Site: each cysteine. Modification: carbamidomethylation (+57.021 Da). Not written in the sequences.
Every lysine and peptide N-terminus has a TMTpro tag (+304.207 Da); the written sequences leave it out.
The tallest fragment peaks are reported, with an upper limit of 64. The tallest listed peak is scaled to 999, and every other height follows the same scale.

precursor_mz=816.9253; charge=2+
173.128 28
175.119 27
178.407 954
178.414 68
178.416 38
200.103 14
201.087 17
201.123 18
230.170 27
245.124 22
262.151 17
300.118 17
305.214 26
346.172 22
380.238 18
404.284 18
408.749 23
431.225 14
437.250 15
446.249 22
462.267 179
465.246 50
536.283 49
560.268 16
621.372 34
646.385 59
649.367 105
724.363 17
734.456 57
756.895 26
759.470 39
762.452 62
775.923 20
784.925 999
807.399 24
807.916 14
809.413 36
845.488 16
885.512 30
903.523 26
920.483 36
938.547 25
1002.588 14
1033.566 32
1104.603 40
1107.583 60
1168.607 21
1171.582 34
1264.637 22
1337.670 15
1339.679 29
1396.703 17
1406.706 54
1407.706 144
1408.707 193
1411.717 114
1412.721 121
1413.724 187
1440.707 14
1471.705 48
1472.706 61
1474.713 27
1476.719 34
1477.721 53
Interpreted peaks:
175.119  y1 +R
262.151  y2 +S
462.267  y4 +VT
724.363  y6 +FD
1168.607  y10
465.246  b1 +C
536.283  b2 +A
649.367  b3 +I
762.452  b4 +I
1171.582  b7 +M[Oxidation]FD
245.124  y2-NH3
346.172  y3-NH3
560.268  y5-NH3
807.399  y7-CH4SO
920.483  y8-CH4SO
1033.566  y9-CH4SO
1104.603  y10-CH4SO
845.488  b5-CH4SO
1107.583  b7-CH4SO
437.250  a1
621.372  a3
734.456  a4
784.925  prec-CH4SO++
807.916  prec-H2O++
305.214  cleaved tag
Call: CAIIM[Oxidation]FDVTSR
Confidence: almost certain
PTMs: oxidation on M5
Chemical formula: C64[13C]7H118N16[15N]2O21S2
Explained intensity: 42%
Cleavages seen: 8 of 10
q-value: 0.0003
Source protein: GTP-binding nuclear protein Ran (RAN, P62826)
Position in protein: 85-95
Precursor neutral mass: 1631.836 Da
Specificity: one end was not made by the enzyme

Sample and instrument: The sample is from Homo sapiens. The sample: strain: HCT116; material: cell lysate; extract: soluble fraction after 48-58 °C heat gradient; multiplexed treatments: water control, O-acetyl-ADP-ribose, ADP-ribose, nicotinamide, NAD, AMP (1 mM each). The digest was prepared with trypsin. Which instrument and fragmentation? Orbitrap Fusion Lumos and HCD.